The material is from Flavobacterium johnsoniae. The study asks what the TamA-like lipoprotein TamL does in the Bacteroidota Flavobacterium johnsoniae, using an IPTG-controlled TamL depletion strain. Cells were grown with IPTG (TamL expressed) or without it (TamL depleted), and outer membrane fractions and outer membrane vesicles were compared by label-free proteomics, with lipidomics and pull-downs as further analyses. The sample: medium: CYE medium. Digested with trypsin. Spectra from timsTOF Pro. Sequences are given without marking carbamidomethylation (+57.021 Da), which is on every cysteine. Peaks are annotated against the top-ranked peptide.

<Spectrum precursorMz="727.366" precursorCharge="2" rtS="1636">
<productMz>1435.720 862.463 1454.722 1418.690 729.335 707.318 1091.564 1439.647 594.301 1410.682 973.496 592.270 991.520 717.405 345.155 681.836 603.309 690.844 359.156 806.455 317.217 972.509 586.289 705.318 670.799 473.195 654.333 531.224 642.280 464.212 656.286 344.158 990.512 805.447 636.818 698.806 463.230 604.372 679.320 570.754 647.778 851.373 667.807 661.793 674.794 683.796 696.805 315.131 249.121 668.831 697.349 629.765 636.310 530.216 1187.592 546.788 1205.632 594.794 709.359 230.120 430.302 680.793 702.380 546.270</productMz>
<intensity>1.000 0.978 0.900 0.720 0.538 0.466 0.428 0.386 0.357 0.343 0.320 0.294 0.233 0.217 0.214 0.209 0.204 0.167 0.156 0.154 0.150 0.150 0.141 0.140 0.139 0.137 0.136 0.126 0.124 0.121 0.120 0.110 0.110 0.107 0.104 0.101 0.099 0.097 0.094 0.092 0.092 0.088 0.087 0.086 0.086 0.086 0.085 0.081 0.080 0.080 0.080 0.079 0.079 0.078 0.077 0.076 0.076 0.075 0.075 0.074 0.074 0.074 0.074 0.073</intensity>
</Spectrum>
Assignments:
317.22: y3
430.30: y4
604.37: y6
805.45: y8
862.46: y9
990.51: y10
1091.56: y11
603.31: y12²⁺
249.12: b2
464.21: b4
592.27: b5
972.51: y10-H2O
973.50: y10-NH3
1187.59: y12-H2O
594.30: y12-H2O²⁺
594.79: y12-NH3²⁺
345.16: b3-H2O
344.16: int. NTQ
Candidate: FTNTQGSNSSIGLK
Match probability: 99%
Lower-ranked matches: nothing close
PTMs: none
Share of listed intensity explained: 31%
Cleavage: one end was not made by the enzyme
Order not shown by the fragments: F1-T2, S7-N8, G12-K14